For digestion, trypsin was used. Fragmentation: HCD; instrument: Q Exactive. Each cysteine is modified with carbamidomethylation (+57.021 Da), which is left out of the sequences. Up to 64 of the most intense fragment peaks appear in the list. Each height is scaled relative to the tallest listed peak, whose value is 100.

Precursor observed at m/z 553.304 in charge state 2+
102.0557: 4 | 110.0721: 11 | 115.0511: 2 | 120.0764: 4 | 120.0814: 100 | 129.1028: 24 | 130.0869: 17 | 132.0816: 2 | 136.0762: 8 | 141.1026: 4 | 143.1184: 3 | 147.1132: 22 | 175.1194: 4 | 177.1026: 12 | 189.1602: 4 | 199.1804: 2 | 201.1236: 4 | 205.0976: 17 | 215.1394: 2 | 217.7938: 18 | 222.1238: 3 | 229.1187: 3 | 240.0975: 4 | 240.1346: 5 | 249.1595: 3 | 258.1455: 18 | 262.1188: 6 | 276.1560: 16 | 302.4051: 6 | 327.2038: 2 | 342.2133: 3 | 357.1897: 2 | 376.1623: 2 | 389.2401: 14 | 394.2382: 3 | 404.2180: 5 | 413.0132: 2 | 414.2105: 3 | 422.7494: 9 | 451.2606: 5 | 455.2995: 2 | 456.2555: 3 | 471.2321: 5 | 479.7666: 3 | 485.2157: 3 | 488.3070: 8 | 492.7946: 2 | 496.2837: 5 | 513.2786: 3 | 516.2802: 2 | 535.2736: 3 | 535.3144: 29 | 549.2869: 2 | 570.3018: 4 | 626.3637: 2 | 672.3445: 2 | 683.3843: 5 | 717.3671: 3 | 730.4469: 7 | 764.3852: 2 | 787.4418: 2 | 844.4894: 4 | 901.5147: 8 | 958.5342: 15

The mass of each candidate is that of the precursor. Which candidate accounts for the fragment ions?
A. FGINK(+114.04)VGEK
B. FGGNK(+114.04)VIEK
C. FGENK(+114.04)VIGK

Answer B: FGGNK(+114.04)VIEK.

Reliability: high, 99%
Assignments:
* 120.0814 = immonium F
* 129.1028 = y1-H2O
* 147.1132 = y1
* 258.1455 = y2-H2O
* 130.0869 = y1-NH3
* 205.0976 = b2
* 276.1560 = y2
* 958.5342 = y8
* 389.2401 = y3
* 177.1026 = a2
* 422.7494 = y6^2
* 901.5147 = y7
* 488.3070 = y4
* 730.4469 = y5
* 262.1188 = b3
* 451.2606 = y7^2
* 471.2321 = GGNK(+114.04) internal
* 844.4894 = y6
* 102.0557 = immonium E
* 479.7666 = y8^2
* 717.3671 = b6
* 456.2555 = NK(+114.04)V internal
* 414.2105 = GNK(+114.04) internal
* 342.2133 = K(+114.04)V internal
* 513.2786 = GNK(+114.04)V internal
* 115.0511 = GG internal
* 455.2995 = K(+114.04)VI internal
* 376.1623 = b4
* 357.1897 = NK(+114.04) internal